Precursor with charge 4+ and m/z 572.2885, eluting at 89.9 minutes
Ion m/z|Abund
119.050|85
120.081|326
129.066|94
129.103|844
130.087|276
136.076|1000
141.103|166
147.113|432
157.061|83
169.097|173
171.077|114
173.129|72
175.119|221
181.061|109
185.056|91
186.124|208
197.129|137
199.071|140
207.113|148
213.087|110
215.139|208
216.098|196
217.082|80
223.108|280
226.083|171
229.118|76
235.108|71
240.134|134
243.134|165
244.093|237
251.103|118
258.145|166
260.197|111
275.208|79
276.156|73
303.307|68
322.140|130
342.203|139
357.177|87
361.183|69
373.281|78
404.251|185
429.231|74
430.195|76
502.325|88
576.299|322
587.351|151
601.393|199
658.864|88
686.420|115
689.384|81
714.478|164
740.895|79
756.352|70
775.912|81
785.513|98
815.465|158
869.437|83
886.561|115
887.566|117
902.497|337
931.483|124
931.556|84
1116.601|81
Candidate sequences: {"NELESYAYSLK(+57.02)NQIGDKEK": "90%"}
Molecular formula: C99H156N26O36; Mass error: +3.2 ppm; Share of listed intensity explained: 44%; Backbone bonds with an ion: 11 of 18; Order not fixed by the main ion series: N1-E2, E4-Y6, A7-Y8, S9-L10, N12-Q13, G15-D16
Fragment annotation: 147.113 y1+, 276.156 y2+, 404.251 y3+, 576.299 y5+, 689.384 y6+, 931.483 y8+, 1116.601 y9+, 658.864 y11++, 775.912 y13++, 244.093 b2+, 357.177 b3+, 129.103 y1-H2O+, 130.087 y1-NH3+, 258.145 y2-H2O+, 226.083 b2-H2O+, 216.098 a2+, 322.140 internal SYA, 430.195 internal GDKE, 136.076 immonium Y

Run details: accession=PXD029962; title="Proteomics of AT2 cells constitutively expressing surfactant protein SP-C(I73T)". Derived from Mus musculus. The sample: strain: C57BL/6J; material: isolated lung alveolar type 2 cells; genotype: Sftpc I73T knock-in with Emc3 deletion in AT2 cells (I73T/CreERT;Emc3 flox/flox). Digestion was done with trypsin. Instrument: Q Exactive HF; fragmentation: HCD.